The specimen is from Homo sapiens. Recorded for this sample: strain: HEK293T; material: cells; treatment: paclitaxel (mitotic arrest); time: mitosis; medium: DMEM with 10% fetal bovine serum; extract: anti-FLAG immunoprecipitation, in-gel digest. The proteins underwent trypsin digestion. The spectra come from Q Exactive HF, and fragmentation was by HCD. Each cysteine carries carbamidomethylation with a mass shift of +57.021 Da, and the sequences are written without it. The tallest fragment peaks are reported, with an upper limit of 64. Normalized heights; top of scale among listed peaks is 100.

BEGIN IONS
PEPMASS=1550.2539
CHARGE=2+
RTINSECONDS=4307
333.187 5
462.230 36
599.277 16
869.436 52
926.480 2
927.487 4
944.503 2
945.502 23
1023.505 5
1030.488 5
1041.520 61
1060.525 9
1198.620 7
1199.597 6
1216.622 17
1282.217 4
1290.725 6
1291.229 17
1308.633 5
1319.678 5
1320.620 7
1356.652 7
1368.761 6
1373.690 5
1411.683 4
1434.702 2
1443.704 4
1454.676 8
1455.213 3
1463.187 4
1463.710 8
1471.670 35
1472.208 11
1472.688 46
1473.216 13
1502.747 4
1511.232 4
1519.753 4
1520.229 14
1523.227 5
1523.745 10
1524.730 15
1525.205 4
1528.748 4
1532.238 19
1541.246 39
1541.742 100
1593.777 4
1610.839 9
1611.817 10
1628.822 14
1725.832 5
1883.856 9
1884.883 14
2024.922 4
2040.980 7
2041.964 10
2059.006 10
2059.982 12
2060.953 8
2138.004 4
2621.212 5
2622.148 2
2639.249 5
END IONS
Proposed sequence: (+27.99)-GELRDTILDWEDSLPDRDLALADEASR (possible, 40%)
Peak labels: 333.187 (y(3)), 462.230 (y(4)), 945.502 (y(9)), 1060.525 (y(10)), 1216.622 (y(11)), 1628.822 (y(15)), 1308.633 (y(23)^2), 599.277 (b(5)), 1041.520 (b(9)), 1356.652 (b(11)), 1471.670 (b(12)), 1883.856 (b(16)), 1463.187 (b(26)^2), 927.487 (y(9)-H2O), 1198.620 (y(11)-H2O), 1199.597 (y(11)-NH3), 1411.683 (y(13)-NH3), 1725.832 (y(16)-H2O), 2040.980 (y(18)-H2O), 2041.964 (y(18)-NH3), 1434.702 (y(25)-NH3^2), 1023.505 (b(9)-H2O), 2621.212 (b(23)-NH3), 1454.676 (b(26)-NH3^2), 1541.246 (p-H2O^2), 1541.742 (p-NH3^2)